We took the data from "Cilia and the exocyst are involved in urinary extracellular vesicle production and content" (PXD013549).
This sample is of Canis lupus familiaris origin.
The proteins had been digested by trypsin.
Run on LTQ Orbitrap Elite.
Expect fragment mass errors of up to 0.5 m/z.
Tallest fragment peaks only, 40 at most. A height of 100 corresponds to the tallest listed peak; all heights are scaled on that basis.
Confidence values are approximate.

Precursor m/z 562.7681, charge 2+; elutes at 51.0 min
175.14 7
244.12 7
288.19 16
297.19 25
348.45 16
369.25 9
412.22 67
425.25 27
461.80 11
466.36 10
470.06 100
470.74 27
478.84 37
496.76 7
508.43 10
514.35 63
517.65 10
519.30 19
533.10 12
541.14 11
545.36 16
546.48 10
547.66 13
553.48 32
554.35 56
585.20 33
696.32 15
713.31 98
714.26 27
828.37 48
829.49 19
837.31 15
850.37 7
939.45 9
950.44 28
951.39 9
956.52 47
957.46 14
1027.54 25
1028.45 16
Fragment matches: 175.14 y1+ | 288.19 y2+ | 297.19 b3+ | 412.22 b4+ | 425.25 y3+ | 478.84 y7++ | 514.35 y8++ | 553.48 prec-H2O++ | 585.20 y4+ | 696.32 y5-NH3+ | 713.31 y5+ | 714.26 y5+ iso1 | 828.37 y6+ | 829.49 y6+ iso1 | 837.31 b7+ | 939.45 y7-NH3+ | 950.44 b8+ | 951.39 b8+ iso1 | 956.52 y7+ | 957.46 y7+ iso1 | 1027.54 y8+ | 1028.45 y8+ iso1
Possible sequences: {"PAQDQC[Carbamidomethyl]HIR": "99%"}
Mods: carbamidomethylation on C6 | Calculated mass: 1123.5193 Da | Matched intensity: 66% | Observed mass: 1123.522 Da